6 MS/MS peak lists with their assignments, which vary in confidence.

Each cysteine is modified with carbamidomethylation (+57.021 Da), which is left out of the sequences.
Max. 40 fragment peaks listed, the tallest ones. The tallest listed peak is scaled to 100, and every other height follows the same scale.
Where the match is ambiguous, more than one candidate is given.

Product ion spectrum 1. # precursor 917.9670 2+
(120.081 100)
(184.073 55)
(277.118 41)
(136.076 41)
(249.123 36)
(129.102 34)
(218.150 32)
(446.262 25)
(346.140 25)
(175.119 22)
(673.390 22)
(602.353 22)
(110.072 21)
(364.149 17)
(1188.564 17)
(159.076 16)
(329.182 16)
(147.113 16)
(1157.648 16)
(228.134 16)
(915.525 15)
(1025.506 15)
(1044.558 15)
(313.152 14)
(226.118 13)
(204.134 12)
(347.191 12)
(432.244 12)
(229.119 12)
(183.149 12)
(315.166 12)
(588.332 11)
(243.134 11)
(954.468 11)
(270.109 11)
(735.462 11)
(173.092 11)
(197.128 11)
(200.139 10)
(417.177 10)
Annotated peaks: 147.113 -> y1+ | 204.134 -> y2+ | 347.191 -> y3+ | 446.262 -> y4+ | 602.353 -> y6+ | 673.390 -> y7+ | 915.525 -> y9+ | 1044.558 -> y10+ | 1157.648 -> y11+ | 277.118 -> b2+ | 364.149 -> b3+ | 129.102 -> y1-H2O+ | 329.182 -> y3-H2O+ | 346.140 -> b3-H2O+ | 417.177 -> b4-H2O+ | 249.123 -> a2+ | 159.076 -> int. SA | 173.092 -> int. AT | 228.134 -> int. AGV | 243.134 -> int. LE | 315.166 -> int. AATA | 120.081 -> imm(F)
Proposed peptides:
1. FESAATALEEIAGVVE(+14.02)GK: more likely than not, 80%

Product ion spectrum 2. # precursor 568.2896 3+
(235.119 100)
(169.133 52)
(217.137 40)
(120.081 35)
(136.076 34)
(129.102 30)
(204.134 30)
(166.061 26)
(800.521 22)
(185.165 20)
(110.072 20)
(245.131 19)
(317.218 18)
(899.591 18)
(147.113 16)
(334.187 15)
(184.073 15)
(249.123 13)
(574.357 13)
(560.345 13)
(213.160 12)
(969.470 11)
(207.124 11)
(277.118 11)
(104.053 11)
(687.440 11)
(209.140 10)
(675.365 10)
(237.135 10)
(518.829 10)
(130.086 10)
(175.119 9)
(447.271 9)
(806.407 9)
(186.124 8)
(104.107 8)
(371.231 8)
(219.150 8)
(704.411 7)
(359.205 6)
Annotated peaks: 147.113 -> y1+ | 560.345 -> y5+ | 675.365 -> y6+ | 806.407 -> y7+ | 969.470 -> y8+ | 245.131 -> b2+ | 129.102 -> y1-H2O+ | 130.086 -> y1-NH3+ | 217.137 -> a2+ | 104.053 -> imm(M) | 120.081 -> imm(F) | 136.076 -> imm(Y)
Proposed peptides:
1. LMLVFEYMDGDLKK isolated at M+1: highly likely, 90%

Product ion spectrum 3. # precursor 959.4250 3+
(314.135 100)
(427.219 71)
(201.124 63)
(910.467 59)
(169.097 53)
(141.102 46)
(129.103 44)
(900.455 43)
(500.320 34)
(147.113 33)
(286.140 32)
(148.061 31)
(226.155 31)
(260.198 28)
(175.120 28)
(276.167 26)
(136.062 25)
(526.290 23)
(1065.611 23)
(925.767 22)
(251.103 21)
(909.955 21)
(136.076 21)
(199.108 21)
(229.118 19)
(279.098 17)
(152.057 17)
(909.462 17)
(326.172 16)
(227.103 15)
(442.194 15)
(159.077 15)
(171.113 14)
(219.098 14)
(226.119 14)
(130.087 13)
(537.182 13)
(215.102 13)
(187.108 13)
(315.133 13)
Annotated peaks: no ion series assigned
Proposed peptides: no peptide assigned

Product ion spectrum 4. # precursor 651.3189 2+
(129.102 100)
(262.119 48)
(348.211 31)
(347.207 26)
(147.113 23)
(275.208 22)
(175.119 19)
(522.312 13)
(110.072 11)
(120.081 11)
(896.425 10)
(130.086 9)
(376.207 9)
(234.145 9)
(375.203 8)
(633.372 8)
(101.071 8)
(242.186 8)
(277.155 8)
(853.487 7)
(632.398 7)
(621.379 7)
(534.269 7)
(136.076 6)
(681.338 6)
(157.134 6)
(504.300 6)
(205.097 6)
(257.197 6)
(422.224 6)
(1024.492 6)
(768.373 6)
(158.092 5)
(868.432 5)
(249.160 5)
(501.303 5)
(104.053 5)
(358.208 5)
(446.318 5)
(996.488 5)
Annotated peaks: 147.113 -> y1+ | 534.269 -> b4+ | 681.338 -> b5+ | 768.373 -> b6+ | 896.425 -> b7+ | 1024.492 -> b8+ | 129.102 -> y1-H2O+ | 130.086 -> y1-NH3+ | 868.432 -> a7+ | 996.488 -> a8+ | 101.071 -> imm(Q) | 104.053 -> imm(M) | 120.081 -> imm(F) | 136.076 -> imm(Y)
Proposed peptides:
1. RYE(+14.02)AFSQQMK: about even, 45%
2. R(+14.02)YEAFSQQMK: about even, 40%
Positional isomers that this scan does not fully resolve.

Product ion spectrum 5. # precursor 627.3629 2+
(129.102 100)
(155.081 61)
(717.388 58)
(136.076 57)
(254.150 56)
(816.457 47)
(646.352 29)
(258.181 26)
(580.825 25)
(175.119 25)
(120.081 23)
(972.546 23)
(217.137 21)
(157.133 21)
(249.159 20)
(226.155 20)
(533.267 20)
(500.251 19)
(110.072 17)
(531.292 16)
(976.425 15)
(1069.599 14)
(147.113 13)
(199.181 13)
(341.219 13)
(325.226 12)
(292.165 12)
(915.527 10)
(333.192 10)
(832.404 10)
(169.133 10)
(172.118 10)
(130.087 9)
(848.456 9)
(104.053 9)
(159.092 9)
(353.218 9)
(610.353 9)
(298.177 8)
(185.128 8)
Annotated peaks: 533.267 -> y4+ | 646.352 -> y5+ | 717.388 -> y6+ | 816.457 -> y7+ | 915.527 -> y8+ | 972.546 -> y9+ | 1069.599 -> y10+ | 185.128 -> b2+ | 157.133 -> a2+ | 254.150 -> int. PGV | 353.218 -> int. PGVV
Proposed peptides:
1. ALPGVVALSE(+14.02)RQ: about even, 45%
2. ALPGVVALSER(+14.02)Q: about even, 40%
Positional isomers that this scan does not fully resolve.

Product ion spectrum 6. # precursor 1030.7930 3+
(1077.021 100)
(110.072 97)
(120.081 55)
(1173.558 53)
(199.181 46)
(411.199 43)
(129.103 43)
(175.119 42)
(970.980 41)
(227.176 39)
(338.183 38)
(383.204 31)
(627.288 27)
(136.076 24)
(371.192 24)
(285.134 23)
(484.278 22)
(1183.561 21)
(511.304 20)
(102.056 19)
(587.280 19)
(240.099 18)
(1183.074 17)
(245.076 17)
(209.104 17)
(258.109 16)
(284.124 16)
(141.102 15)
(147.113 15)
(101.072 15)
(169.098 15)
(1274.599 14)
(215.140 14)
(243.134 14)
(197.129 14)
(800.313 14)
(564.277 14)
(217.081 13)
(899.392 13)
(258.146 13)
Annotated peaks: 175.119 -> y1+ | 338.183 -> y2+ | 564.277 -> y4+ | 970.980 -> y16++ | 1077.021 -> y18++ | 411.199 -> b4+ | 627.288 -> b6-H3PO4+ | 383.204 -> a4+ | 199.181 -> int. LI-CO | 209.104 -> int. AH | 217.081 -> int. DT | 227.176 -> int. LI | 285.134 -> int. HF | 101.072 -> imm(Q) | 102.056 -> imm(E) | 110.072 -> imm(H) | 120.081 -> imm(F) | 136.076 -> imm(Y)
Proposed peptides:
1. TTAHFS(+79.97)PDPDTAIGQFGCLICRPEYR isolated at M+1: highly likely, 90%

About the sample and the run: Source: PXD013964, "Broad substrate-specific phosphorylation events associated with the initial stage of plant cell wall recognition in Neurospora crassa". Organism: Neurospora crassa. The proteins were cleaved with trypsin. Recorded on Q Exactive.